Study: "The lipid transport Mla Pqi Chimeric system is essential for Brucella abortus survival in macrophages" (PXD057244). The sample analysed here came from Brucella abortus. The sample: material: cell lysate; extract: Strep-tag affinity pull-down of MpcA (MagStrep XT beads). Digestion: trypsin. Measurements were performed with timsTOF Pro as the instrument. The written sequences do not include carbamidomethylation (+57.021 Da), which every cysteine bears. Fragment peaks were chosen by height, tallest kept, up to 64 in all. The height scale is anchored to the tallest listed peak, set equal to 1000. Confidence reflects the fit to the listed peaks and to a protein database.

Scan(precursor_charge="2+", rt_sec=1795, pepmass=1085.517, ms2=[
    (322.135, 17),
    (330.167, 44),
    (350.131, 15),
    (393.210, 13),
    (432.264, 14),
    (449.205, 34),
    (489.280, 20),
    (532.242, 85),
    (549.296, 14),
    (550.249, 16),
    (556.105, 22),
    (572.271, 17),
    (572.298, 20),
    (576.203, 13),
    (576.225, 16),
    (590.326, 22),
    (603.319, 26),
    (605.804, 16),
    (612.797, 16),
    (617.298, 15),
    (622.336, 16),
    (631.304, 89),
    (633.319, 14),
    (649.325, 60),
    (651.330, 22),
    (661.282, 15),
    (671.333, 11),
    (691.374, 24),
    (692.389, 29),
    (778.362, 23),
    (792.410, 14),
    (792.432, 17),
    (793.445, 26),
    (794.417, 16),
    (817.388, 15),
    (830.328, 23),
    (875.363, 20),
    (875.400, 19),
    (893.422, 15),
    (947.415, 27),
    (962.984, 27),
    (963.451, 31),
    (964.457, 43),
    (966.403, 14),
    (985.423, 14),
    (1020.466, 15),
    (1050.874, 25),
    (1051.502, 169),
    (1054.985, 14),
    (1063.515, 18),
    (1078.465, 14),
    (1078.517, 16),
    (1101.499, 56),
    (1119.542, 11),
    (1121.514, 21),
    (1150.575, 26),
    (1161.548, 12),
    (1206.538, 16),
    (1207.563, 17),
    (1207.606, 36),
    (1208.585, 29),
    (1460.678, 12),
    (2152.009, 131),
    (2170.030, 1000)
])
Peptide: GYEVTVENAGVSGDTTTGGLSR - near certain, 99%
PTMs: none
Calculated mass: 2169.0186 Da
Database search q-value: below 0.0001
Organism: Brucella abortus
Order not fixed by the main ion series: G1-E3, N8-A9, G13-D14, G19-R22
What each peak is: 322.135 (a(3)), 330.167 (EVT internal), 350.131 (b(3)), 432.264 (y(4)), 449.205 (b(4)), 489.280 (y(5)), 532.242 (b(5)-H2O), 550.249 (b(5)), 590.326 (y(6)), 631.304 (b(6)-H2O), 649.325 (b(6)), 691.374 (y(7)), 778.362 (b(7)), 792.410 (y(8)), 875.363 (b(8)-NH3), 963.451 (b(9)), 964.457 (y(10)), 1020.466 (b(10)), 1051.502 (y(11)), 1119.542 (b(11)), 1150.575 (y(12)), 1207.606 (y(13)), 2170.030 (precursor)